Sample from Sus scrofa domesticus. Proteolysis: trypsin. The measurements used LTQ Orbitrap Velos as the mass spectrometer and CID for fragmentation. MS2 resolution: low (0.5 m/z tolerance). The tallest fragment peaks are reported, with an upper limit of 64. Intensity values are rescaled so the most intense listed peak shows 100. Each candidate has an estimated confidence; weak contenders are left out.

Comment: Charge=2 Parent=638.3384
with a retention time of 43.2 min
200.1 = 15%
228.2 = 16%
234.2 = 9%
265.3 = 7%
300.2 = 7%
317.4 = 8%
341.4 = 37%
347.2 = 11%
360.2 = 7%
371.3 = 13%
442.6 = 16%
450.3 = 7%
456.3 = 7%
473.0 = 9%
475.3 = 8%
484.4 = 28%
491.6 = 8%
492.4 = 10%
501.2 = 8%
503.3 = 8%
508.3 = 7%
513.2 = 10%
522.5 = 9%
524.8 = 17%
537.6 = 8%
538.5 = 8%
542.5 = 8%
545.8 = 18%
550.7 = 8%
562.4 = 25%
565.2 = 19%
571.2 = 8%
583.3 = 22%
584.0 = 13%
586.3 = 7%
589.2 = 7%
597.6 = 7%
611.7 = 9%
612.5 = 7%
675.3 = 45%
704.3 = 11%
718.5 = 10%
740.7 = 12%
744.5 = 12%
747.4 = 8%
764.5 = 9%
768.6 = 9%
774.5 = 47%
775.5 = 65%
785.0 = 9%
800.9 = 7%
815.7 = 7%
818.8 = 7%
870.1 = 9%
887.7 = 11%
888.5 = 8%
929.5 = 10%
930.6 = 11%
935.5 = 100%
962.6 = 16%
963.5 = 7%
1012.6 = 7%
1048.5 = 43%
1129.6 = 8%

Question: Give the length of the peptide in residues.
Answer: It has 13 residues.

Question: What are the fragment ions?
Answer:
234.2,y2 +SK
347.2,y3 +I
503.3,y5 +GV
718.5,y8 +SGA
775.5,y9 +G
935.5,y10 +C(+57.02)
1048.5,y11 +L
524.8,y11^2+
228.2,b2 +NL
341.4,b3 +L
501.2,b4 +C(+57.02)
929.5,b10
1129.6,b12 +IS
484.4,b4-17
200.1,a2

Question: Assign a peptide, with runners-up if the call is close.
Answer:
1) NLLC(+57.02)GSGAGVISK	99%

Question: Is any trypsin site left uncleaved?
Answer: Zero.

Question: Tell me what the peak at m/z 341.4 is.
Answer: At m/z 341.4: b3, corresponding to the first 3 residues (NLL), charge 1+.

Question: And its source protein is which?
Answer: Mitochondrial thiamine pyrophosphate carrier (A0A8D0V532), residues 219 to 231 (not unique: other genes encoding it, 1).

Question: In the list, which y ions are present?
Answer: y2, y3, y5, y8, y9, y10 and y11.